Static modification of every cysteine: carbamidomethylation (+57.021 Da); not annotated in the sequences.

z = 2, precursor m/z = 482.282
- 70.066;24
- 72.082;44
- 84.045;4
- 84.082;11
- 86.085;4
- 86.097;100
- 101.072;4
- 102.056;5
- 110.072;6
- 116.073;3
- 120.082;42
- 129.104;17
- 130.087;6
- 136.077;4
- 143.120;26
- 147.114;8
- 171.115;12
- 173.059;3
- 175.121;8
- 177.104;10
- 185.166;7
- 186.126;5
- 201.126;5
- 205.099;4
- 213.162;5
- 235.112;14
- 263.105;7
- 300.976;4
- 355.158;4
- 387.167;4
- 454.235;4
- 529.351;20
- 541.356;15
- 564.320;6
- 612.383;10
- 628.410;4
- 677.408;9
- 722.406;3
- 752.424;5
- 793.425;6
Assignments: no assignments
Interpretation: none found

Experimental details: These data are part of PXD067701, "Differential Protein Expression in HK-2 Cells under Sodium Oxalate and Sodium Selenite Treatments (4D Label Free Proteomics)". The analysed material came from Homo sapiens. Conditions of this sample: strain: HK-2; material: cells; treatment: sodium oxalate. Proteins were cut into peptides with trypsin. MS2 spectra: HCD, acquired on Q Exactive.